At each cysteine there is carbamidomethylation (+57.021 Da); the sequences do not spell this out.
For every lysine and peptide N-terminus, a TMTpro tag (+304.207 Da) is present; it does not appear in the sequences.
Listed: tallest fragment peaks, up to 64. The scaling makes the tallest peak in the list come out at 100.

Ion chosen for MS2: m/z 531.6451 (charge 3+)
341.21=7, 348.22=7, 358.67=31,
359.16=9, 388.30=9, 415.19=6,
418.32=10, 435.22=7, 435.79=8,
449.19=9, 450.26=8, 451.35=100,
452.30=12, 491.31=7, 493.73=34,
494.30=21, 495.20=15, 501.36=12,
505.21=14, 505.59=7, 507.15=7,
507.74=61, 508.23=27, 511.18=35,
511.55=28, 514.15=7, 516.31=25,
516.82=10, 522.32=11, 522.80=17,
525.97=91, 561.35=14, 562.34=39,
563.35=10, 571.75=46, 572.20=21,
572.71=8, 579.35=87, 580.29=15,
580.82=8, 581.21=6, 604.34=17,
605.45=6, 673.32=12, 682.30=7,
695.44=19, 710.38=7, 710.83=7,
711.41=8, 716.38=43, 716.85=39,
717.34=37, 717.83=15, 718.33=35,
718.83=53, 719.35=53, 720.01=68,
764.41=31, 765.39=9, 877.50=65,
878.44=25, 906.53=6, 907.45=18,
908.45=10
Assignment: WLCLHQK
Probability: 99%
Modifications: only the fixed ones
Chemical formula: C61[13C]14H119N15[15N]4O16S
Monoisotopic mass: 1591.9154 Da
Intensity explained: 42%
Bond coverage: 6 of 6
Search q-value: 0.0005
Measured neutral mass: 1591.913 Da
Stretches of unproven order: none
Peaks accounted for:
* 415.19 = y_4 2+
* 451.35 = y_1
* 452.30 = y_1 M+1
* 491.31 = b_1
* 507.74 = b_5 2+
* 525.97 = parent-H2O 3+
* 561.35 = y_2-H2O
* 571.75 = b_6 2+
* 579.35 = y_2
* 580.29 = y_2 M+1
* 604.34 = b_2
* 605.45 = b_2 M+1
* 716.38 = y_3
* 764.41 = b_3
* 765.39 = b_3 M+1
* 877.50 = b_4
* 878.44 = b_4 M+1

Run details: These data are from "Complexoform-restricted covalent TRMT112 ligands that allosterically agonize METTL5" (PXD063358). Biological source: Homo sapiens. The sample: strain: Ramos; material: cells; extract: streptavidin enrichment of probe-labelled proteins (protein-directed ABPP); method: TMT multiplex, MS3, Orbitrap; multiplexed conditions: DMSO or competitors FWG-1A, FWG-1B, FWG-2A, FWG-2B (50 µM, 3 h) followed by alkyne probes FWG-3A, FWG-3B, FWG-4A, FWG-4B (10 µM, 1 h); fraction: 01. Cleaved with trypsin. Tandem mass spectra were obtained by CID. Fragment tolerance: 0.5 m/z.